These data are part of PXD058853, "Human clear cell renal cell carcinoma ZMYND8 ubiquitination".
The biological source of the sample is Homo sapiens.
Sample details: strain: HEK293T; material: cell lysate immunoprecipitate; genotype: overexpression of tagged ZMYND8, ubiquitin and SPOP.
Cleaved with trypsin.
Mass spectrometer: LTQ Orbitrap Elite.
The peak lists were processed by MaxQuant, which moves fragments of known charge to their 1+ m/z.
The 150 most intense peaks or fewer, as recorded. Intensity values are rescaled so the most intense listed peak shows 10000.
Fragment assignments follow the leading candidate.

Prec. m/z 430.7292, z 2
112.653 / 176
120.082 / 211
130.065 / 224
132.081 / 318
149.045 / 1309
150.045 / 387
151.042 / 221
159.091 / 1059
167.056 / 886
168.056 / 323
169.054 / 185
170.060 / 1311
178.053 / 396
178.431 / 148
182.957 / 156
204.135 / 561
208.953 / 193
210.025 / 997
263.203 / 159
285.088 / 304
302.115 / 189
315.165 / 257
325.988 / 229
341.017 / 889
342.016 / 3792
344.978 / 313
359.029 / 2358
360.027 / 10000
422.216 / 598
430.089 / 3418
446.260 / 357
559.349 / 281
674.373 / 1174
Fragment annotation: 204.135 = y2 +GK, 446.260 = y4 +LE, 559.349 = y5 +L, 674.373 = y6 +D, 302.115 = b2 +WD, 315.165 = y3-H2O, 422.216 = p-NH3++, 159.091 = immonium W
Best candidate: WDLLEGK (prob. 0.75) / anything else (prob. 0.25)
Measured neutral mass: 859.444 Da